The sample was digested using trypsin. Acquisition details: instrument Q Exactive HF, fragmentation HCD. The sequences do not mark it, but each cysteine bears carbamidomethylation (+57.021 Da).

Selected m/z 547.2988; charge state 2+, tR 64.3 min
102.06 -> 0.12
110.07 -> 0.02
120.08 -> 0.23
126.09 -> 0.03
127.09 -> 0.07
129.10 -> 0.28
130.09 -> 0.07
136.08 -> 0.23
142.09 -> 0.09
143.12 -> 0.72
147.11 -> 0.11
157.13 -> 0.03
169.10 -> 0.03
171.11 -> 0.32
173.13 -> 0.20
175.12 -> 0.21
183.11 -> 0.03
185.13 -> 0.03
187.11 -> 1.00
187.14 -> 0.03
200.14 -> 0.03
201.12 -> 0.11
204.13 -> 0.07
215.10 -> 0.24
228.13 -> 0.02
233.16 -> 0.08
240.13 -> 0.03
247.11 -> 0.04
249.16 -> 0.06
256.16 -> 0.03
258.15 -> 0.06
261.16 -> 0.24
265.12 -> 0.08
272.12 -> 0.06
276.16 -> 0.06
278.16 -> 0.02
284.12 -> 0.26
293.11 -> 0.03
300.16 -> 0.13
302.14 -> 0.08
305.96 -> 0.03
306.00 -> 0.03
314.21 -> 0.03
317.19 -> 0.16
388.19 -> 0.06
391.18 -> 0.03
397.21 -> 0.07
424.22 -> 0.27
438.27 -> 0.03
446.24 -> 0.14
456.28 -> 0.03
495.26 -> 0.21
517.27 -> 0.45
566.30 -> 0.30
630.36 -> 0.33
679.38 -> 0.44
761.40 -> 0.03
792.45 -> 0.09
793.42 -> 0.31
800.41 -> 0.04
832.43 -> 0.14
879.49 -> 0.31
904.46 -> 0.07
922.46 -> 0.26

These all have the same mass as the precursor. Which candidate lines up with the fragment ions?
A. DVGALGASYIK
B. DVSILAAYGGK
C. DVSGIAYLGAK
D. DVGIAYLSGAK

Option B: DVSILAAYGGK. Matched b and y ion counts: 4 for A, 11 for B, 5 for C and 4 for D.

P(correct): 0.99
Fragment ions:
mz,ion
147.11,y1
204.13,y2
261.16,y3
424.22,y4
495.26,y5
566.30,y6
679.38,y7
792.45,y8
879.49,y9
215.10,b2
302.14,b3
129.10,y1-H2O
130.09,y1-NH3
284.12,b3-H2O
397.21,b4-H2O
187.11,a2
157.13,int. LA-CO
173.13,int. SI-CO
183.11,int. SI-H2O
185.13,int. LA
201.12,int. SI
256.16,int. LAA
314.21,int. SIL
136.08,imm. Y